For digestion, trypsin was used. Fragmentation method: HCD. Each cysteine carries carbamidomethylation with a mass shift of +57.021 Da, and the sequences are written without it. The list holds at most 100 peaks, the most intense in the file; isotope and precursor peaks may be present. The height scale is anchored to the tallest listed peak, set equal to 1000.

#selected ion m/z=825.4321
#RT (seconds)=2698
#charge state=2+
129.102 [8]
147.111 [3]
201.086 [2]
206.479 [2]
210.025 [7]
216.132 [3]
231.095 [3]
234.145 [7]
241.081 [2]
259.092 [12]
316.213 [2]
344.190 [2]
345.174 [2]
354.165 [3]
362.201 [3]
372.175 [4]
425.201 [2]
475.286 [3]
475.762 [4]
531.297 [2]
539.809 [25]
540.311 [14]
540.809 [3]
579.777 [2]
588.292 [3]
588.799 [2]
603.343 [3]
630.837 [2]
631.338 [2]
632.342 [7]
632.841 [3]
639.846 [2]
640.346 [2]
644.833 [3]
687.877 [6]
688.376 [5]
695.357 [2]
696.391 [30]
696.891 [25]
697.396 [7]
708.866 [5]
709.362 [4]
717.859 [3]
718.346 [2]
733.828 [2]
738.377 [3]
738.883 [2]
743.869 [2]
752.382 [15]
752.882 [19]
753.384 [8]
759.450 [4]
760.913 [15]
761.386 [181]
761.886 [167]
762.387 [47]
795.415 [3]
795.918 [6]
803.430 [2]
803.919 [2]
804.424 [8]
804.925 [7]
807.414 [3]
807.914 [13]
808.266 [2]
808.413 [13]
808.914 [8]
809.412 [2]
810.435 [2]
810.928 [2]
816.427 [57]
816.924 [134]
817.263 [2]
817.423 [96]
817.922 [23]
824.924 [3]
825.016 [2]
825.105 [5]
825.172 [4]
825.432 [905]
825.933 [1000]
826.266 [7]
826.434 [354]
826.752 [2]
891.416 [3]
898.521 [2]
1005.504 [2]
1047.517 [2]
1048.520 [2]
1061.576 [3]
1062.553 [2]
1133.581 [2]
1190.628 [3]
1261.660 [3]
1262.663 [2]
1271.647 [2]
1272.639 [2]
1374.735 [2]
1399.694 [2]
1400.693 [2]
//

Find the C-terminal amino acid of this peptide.
Residue: lysine (K).

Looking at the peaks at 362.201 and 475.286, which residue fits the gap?
Difference 113.085, in line with leucine or isoleucine (L/I) (residue mass 113.084).

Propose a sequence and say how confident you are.
#1 EEIAEYRRQLQSK - secure

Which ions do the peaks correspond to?
mz,ion
129.10,y1-H2O
147.11,y1
201.09,internal AE
216.13,y2-H2O
231.10,a2
234.15,y2
241.08,b2-H2O
259.09,b2
344.19,y3-H2O
345.17,y3-NH3
354.17,b3-H2O
362.20,y3
372.18,b3
425.20,b4-H2O
475.29,y4
531.30,y8-NH3 2+
539.81,y8 2+
540.31,y8 2+ M+1
540.81,y8 2+ M+2
579.78,b9-NH3 2+
588.29,b9 2+
588.80,b9 2+ M+1
603.34,y5
630.84,y10-H2O 2+
631.34,y10-H2O 2+ M+1
639.85,y10 2+
640.35,y10 2+ M+1
644.83,b10 2+
687.88,y11-NH3 2+
688.38,y11-NH3 2+ M+1
696.39,y11 2+
696.89,y11 2+ M+1
697.40,y11 2+ M+2
708.87,b11 2+
709.36,b11 2+ M+1
743.87,b12-NH3 2+
752.38,b12 2+
752.88,b12 2+ M+1
753.38,b12 2+ M+2
759.45,y6
760.91,y12 2+
816.43,precursor-H2O 2+
816.92,precursor-NH3 2+
817.42,precursor-NH3 2+ M+1
817.92,precursor-NH3 2+ M+2
825.43,precursor 2+
825.93,precursor 2+ M+1
826.43,precursor 2+ M+2
891.42,b7
898.52,y7-NH3
1047.52,b8
1048.52,b8 M+1
1061.58,y8-NH3
1190.63,y9-NH3
1261.66,y10-NH3
1262.66,y10-NH3 M+1
1271.65,b10-NH3
1374.74,y11-NH3
1399.69,b11-NH3
1400.69,b11-NH3 M+1

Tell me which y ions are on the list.
y1, y2, y3, y4, y5, y6, y8, y10, y11 and y12.